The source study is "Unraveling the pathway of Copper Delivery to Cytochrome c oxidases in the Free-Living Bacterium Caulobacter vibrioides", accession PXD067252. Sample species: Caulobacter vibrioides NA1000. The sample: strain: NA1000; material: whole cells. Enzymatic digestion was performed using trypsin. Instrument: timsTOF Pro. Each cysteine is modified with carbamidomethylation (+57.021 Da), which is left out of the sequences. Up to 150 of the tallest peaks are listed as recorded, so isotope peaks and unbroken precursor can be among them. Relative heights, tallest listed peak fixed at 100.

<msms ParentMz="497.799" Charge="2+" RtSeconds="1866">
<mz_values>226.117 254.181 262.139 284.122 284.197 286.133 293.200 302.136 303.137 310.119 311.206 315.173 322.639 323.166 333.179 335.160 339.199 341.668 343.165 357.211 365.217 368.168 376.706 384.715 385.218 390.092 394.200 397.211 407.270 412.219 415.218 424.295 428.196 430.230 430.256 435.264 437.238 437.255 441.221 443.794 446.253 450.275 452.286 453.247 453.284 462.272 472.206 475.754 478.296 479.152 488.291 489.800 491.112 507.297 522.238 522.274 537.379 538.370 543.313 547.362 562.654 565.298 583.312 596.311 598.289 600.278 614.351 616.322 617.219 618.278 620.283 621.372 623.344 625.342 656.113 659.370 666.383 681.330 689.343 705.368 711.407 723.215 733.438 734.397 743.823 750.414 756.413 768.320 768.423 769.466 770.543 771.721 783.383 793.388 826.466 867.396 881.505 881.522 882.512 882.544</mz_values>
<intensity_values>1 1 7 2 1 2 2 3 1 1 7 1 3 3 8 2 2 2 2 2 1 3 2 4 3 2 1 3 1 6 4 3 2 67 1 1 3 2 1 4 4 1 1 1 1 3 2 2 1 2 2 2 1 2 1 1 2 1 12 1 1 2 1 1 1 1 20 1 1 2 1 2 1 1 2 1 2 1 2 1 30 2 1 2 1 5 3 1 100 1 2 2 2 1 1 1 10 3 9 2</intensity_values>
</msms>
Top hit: ILGPALPADK, 0.99
Elemental formula: C46H79N11O13
Monoisotopic mass: 993.5859 Da
Matched intensity: 69%
Bonds covered: 8 of 9
Protein match: Sulfite reductase, beta subunit (cysI, A0A0H3C5T3)
Species: Caulobacter vibrioides
Fragment annotation:
GPA internal 226.117
y2 262.139
PAD internal 284.122
b3 284.197
y3 333.179
y8^2+ 384.715
y8^2+ 13C 385.218
LPAD internal 397.211
y4-H2O 412.219
a5 424.295
y4 430.230
b5 452.286
y5 543.313
b6-H2O 547.362
PALPAD internal 565.298
y6 614.351
y7 711.407
y8-H2O 750.414
y8 768.423
y9 881.505
y9 13C 882.512